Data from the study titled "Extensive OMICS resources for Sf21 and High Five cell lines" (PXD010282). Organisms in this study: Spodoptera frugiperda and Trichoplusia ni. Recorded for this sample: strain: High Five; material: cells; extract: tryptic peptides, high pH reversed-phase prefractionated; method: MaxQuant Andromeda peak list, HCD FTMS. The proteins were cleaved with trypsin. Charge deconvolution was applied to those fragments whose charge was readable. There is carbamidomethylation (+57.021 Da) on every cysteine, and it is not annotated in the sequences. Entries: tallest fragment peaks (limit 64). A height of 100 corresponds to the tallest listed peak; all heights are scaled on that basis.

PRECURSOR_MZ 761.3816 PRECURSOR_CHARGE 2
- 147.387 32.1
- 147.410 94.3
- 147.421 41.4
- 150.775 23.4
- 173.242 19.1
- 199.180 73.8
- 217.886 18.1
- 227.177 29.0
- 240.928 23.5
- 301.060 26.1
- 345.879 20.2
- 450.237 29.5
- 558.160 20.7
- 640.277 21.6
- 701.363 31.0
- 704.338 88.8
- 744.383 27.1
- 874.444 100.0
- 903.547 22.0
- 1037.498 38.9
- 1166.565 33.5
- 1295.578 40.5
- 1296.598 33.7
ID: LLEEYGISNEAQR - 90%
Mods: none | Monoisotopic mass: 1520.7471 Da | Intensity explained: 46% | Bond coverage: 5 of 12 | Order not shown by the fragments: G6-I7, S8-R13
Labelled peaks: y6 704.338, y8 874.444, y9 1037.498, y10 1166.565, y11 1295.578, b2 227.177, a2 199.180